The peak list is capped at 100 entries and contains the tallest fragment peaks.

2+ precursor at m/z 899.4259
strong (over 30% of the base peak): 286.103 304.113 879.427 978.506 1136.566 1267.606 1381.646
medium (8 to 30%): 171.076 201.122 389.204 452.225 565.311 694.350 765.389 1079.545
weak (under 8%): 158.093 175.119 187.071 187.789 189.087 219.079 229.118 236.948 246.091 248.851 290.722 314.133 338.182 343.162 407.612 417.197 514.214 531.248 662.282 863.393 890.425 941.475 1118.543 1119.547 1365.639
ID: STDINMGTVNAEINYR
Confidence: 0.99
Precursor error: +0.5 ppm; Bonds covered: 14 of 15; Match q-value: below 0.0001; Protein's organism: Bdellovibrio bacteriovorus
Labelled peaks:
* 158.093 = y1-NH3
* 171.076 = b2-H2O
* 175.119 = y1
* 189.087 = b2
* 201.122 = int TV
* 229.118 = int DI
* 246.091 = int NM
* 286.103 = b3-H2O
* 304.113 = b3
* 338.182 = y2
* 343.162 = int DIN
* 389.204 = a4
* 417.197 = b4
* 452.225 = y3
* 514.214 = b5-NH3
* 565.311 = y4
* 662.282 = b6
* 694.350 = y5
* 765.389 = y6
* 879.427 = y7
* 890.425 = parent-H2O++
* 978.506 = y8
* 1079.545 = y9
* 1118.543 = y10-H2O
* 1119.547 = y10-NH3
* 1136.566 = y10
* 1267.606 = y11
* 1381.646 = y12

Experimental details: Conditions of this sample: organism: Bdellovibrio bacteriovorus; material: cells; extract: whole cell extract; method: Q Exactive, HCD, 120 min gradient. Digestion protease: trypsin. Ions fragmented via HCD.